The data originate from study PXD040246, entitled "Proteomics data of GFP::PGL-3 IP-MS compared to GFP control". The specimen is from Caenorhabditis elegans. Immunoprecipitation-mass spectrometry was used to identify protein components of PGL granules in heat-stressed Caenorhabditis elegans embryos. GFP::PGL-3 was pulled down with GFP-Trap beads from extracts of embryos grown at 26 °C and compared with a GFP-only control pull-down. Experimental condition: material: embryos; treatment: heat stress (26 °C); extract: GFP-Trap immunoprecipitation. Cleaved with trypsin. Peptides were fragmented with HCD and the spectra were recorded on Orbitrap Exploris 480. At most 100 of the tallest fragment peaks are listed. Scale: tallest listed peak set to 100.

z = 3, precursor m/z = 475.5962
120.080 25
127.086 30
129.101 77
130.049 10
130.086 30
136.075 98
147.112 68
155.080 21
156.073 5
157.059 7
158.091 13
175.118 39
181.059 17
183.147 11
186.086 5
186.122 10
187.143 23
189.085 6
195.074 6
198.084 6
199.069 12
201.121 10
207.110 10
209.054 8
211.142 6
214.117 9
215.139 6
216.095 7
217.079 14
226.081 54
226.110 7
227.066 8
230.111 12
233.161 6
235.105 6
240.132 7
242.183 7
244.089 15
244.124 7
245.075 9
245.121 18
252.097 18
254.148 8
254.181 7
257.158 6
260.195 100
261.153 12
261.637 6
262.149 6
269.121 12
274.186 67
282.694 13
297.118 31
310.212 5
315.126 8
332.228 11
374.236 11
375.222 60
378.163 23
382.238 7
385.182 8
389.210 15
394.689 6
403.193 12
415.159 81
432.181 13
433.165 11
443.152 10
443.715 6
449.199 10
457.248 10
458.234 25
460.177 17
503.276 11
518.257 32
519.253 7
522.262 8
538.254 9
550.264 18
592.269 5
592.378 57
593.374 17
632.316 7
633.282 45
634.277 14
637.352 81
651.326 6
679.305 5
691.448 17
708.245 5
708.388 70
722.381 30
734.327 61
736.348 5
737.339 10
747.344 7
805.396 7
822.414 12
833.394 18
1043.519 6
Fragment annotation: 175.118 (y1 +R) | 274.186 (y2 +V) | 389.210 (y3 +D) | 518.257 (y4 +E) | 633.282 (y5 +D) | 734.327 (y6 +T) | 833.394 (y7 +V) | 1043.519 (y9 +PI) | 522.262 (y9^2) | 155.080 (b2 +GP) | 254.148 (b3 +V) | 382.238 (b4 +K) | 592.378 (b6 +PI) | 691.448 (b7 +V) | 158.091 (y1-17) | 257.158 (y2-17) | 127.086 (a2) | 310.212 (internal-PIV)
Candidate: GPVKPIVTDEDVR, probability 0.99
Calculated monoisotopic mass: 1423.7671 Da | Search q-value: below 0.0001 | Species: Caenorhabditis elegans | Residues whose order the peaks leave open: G1-P2, P5-I6